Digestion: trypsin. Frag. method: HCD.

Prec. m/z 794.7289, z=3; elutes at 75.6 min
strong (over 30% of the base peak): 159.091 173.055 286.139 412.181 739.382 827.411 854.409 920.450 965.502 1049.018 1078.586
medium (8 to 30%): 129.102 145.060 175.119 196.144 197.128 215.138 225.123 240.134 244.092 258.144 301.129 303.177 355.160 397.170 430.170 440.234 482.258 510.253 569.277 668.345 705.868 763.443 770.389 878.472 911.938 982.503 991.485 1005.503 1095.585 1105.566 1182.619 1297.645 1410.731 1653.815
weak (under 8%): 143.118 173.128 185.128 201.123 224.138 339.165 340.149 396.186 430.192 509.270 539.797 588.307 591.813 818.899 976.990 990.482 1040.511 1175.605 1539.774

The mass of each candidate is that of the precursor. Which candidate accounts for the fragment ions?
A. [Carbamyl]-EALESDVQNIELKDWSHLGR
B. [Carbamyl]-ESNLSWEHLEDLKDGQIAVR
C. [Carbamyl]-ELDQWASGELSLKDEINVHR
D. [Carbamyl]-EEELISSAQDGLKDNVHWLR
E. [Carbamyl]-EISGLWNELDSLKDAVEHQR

[Carbamyl]-EISGLWNELDSLKDAVEHQR (E). The number of matched b and y ions is 4 for A, 3 for B, 5 for C, 3 for D and 26 for E.

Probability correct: 99%
Fragment matches:
* 175.119 = y1
* 303.177 = y2
* 440.234 = y3
* 569.277 = y4
* 668.345 = y5
* 739.382 = y6
* 854.409 = y7
* 982.503 = y8
* 1095.585 = y9
* 1182.619 = y10
* 591.813 = y10^2
* 1297.645 = y11
* 1410.731 = y12
* 705.868 = y12^2
* 1539.774 = y13
* 770.389 = y13^2
* 1653.815 = y14
* 827.411 = y14^2
* 920.450 = y15^2
* 976.990 = y16^2
* 1005.503 = y17^2
* 1049.018 = y18^2
* 1105.566 = y19^2
* 173.055 = b1
* 286.139 = b2
* 430.192 = b4
* 818.899 = y14-NH3^2
* 911.938 = y15-NH3^2
* 355.160 = b3-H2O
* 412.181 = b4-H2O
* 145.060 = a1
* 258.144 = a2
* 173.128 = int(IS-CO)
* 201.123 = int(IS)
* 244.092 = int(NE)
* 301.129 = int(WN)
* 430.170 = int(WNE)
* 159.091 = imm W